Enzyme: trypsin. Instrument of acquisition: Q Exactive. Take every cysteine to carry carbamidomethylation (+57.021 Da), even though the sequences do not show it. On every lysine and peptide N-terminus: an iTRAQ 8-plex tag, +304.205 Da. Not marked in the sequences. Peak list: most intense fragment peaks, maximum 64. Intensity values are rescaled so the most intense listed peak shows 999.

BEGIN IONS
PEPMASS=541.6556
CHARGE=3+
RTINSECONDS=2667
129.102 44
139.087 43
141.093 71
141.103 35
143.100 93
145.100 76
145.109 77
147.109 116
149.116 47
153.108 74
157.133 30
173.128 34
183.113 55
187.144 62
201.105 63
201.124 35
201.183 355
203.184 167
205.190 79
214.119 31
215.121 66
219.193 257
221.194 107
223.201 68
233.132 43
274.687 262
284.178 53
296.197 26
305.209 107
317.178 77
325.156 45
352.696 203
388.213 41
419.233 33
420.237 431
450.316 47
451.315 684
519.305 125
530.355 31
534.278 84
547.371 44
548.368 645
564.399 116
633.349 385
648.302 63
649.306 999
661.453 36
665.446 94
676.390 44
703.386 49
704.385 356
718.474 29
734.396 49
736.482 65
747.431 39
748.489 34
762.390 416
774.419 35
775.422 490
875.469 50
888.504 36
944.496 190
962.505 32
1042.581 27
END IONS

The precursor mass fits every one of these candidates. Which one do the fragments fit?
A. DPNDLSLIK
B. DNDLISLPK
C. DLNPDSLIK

Candidate B.

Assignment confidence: 99%
Annotation: 173.128 [internal IS-CO], 183.113 [internal IS-H2O], 201.124 [internal IS], 274.687 [y2^2], 305.209 [tag ion], 420.237 [b1], 451.315 [y1], 530.355 [y2-H2O], 534.278 [b2], 548.368 [y2], 649.306 [b3], 661.453 [y3], 734.396 [a4], 748.489 [y4], 762.390 [b4], 875.469 [b5], 944.496 [b6-H2O], 962.505 [b6]